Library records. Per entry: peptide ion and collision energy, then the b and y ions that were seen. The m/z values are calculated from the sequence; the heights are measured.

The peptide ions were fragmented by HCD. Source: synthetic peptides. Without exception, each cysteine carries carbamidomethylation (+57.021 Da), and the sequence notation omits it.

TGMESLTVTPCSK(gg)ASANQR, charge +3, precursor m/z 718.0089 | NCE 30
159.0764 80 b2
175.1190 30 y1
290.1169 70 b3
303.1775 20 y2
417.2205 40 y3
419.1595 60 b4
488.2520 120 y8++
506.1915 30 b5
568.2673 60 y9++
575.2896 150 y5
616.7936 999 y10++
619.2756 30 b6
646.3267 200 y6
667.3175 380 y11++
716.8517 30 y12++
720.3232 20 b7
767.3755 120 y13++
823.9176 50 y14++
867.4336 80 y15++
868.4031 30 b16++
888.4646 40 y7
931.9549 50 y16++
975.4966 100 y8
1025.9858 20 y18++
1135.5272 40 y9
1232.5801 410 y10
1333.6277 110 y11
1432.6962 20 y12
1533.7438 10 y13

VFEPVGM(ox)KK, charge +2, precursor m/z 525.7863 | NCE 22
247.1441 615 b2
338.1965 77 y6++
376.1867 384 b3
402.7178 307 y7++
476.2520 230 y8++
675.3858 999 y6
804.4284 384 y7

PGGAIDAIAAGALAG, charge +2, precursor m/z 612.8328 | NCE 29
147.0764 310 y2
155.0815 20 b2
260.1605 100 y3
283.1401 90 b4
396.2242 150 b5
459.2562 40 y6
511.2511 130 b6
530.2933 100 y7
582.2882 190 b7
695.3723 290 b8
766.4094 200 b9
837.4465 100 b10
894.4680 500 b11
965.5051 999 b12
1078.5891 110 b13

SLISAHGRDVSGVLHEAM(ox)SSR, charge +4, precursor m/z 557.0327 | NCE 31
175.1190 60 y1
201.1234 410 b2
262.1510 10 y2
284.1314 10 y5++
314.2074 40 b3
349.1830 30 y3
401.2395 10 b4
417.1822 200 y7++
469.2462 20 b9++
473.7242 80 y8++
496.2184 30 y4
510.6110 20 b15+++
539.5985 70 y15+++
551.7691 20 y10++
553.6251 10 b16+++
562.2964 10 b11++
567.2555 140 y5
585.2848 140 y16+++
590.8071 20 b12++
595.2852 50 y11++
608.9638 140 y17+++
637.9745 999 y18+++
640.3413 60 b13++
644.8193 30 y12++
666.3569 20 b7
675.6692 969 y19+++
684.3373 10 b20+++
696.2981 190 y6
696.8834 40 b14++
713.3639 40 y20+++
808.8941 20 y15++
833.3571 140 y7
877.4236 10 y16++
946.4411 30 y8
956.4581 10 y18++

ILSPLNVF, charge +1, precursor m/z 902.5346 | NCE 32
227.1754 220 b2
265.1547 50 y2
314.2074 220 b3
379.1976 120 y3
411.2602 230 b4
492.2816 30 y4
524.3442 150 b5
589.3344 999 y5
638.3872 220 b6
676.3665 250 y6
737.4556 310 b7

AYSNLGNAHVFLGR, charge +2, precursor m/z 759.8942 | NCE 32
175.1190 120 y1
232.1404 220 y2
235.1077 250 b2
322.1397 70 b3
345.2245 160 y3
436.1827 40 b4
457.2538 50 y8++
485.7645 100 y9++
492.2929 410 y4
542.3065 130 y10++
549.2667 90 b5
591.3613 280 y5
599.3280 120 y11++
642.8440 310 y12++
720.3311 40 b7
724.3757 80 y13++
728.4202 310 y6
791.3682 30 b8
799.4573 200 y7
913.5002 230 y8
928.4272 90 b9
970.5217 999 y9
1027.4956 70 b10
1083.6058 230 y10
1174.5640 40 b11
1197.6487 140 y11
1284.6808 230 y12
1287.6481 30 b12

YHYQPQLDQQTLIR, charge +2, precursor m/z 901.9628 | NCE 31
175.1190 80 y1
288.2030 20 y2
301.1295 969 b2
401.2871 20 y3
464.1928 519 b3
502.3347 30 y4
592.2514 220 b4
606.3408 100 y10++
630.3933 20 y5
758.4519 160 y6
820.4312 130 y13++
873.4789 110 y7
986.5629 60 y8
1211.6743 999 y10
1339.7328 200 y11
1502.7961 260 y12

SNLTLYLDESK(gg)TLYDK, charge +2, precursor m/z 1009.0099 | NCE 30
147.1128 120 y1
202.0822 999 b2
262.1397 260 y2
315.1663 450 b3
416.2140 480 b4
425.2031 280 y3
529.2980 180 b5
538.2871 170 y4
639.3348 340 y5
663.3328 30 y10++
692.3614 150 b6
744.8644 90 y11++
801.4065 30 y12++
805.4454 50 b7
851.9304 30 y13++
881.4727 140 y6
968.5048 290 y7
1097.5474 250 y8
1212.5742 719 y9
1325.6583 619 y10
1488.7217 659 y11
1601.8058 220 y12
1702.8534 120 y13

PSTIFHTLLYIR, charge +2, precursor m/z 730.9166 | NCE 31
175.1190 330 y1
185.0921 120 b2
286.1397 440 b3
288.2030 110 y2
399.2238 300 b4
451.2664 160 y3
458.2742 140 y7++
531.8083 140 y8++
546.2922 60 b5
564.3504 160 y4
588.3504 50 y9++
638.8743 180 y10++
682.3903 210 y11++
683.3511 120 b6
778.4822 579 y6
915.5411 999 y7
1062.6095 969 y8
1173.6302 40 b10
1175.6935 120 y9
1276.7412 80 y10
1363.7732 50 y11

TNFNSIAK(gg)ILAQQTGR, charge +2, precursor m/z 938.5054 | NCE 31
175.1190 100 y1
216.0979 400 b2
232.1404 110 y2
333.1881 180 y3
363.1663 170 b3
461.2467 230 y4
477.2092 90 b4
564.2413 160 b5
589.3052 320 y5
600.3464 30 y10++
656.8884 40 y11++
660.3423 889 y6
677.3253 90 b6
700.4044 60 y12++
748.3624 50 b7
757.4259 70 y13++
773.4265 939 y7
830.9601 90 y14++
886.5105 809 y8
990.5003 120 b8
1103.5844 90 b9
1128.6484 539 y9
1199.6855 999 y10
1216.6685 60 b10
1312.7695 190 y11
1399.8016 210 y12
1513.8445 130 y13

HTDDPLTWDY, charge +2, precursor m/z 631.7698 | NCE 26
182.0812 509 y1
239.1139 40 b2
283.6139 10 b5++
297.1081 689 y2
340.1559 40 b6++
354.1408 20 b3
390.6798 140 b7++
469.1678 340 b4
483.1874 280 y3
483.7194 10 b8++
541.2329 20 b9++
566.2205 120 b5
584.2351 100 y4
679.3046 959 b6
780.3522 999 b7
794.3719 40 y6
966.4316 609 b8
1081.4585 629 b9

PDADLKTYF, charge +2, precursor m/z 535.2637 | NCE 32
166.0863 460 y1
213.0870 999 b2
284.1241 290 b3
320.6687 10 b6++
329.1496 380 y2
371.1925 130 b7++
399.1510 669 b4
452.7242 190 b8++
512.2351 320 b5
558.2922 340 y4
640.3301 230 b6
671.3763 280 y5
741.3777 220 b7
786.4033 150 y6
857.4404 290 y7
904.4411 90 b8
972.4673 430 y8

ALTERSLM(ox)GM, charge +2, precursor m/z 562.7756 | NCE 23
150.0583 20 y1
185.1284 440 b2
207.0798 110 y2
286.1761 110 b3
354.1152 500 y3
415.2187 20 b4
459.7393 70 b8++
467.1992 40 y4
470.7150 480 y8++
488.2500 50 b9++
527.2570 100 y9++
571.3198 120 b5
658.3519 60 b6
710.3324 130 y6
771.4359 500 b7
839.3750 180 y7
918.4713 120 b8
940.4227 999 y8
975.4928 30 b9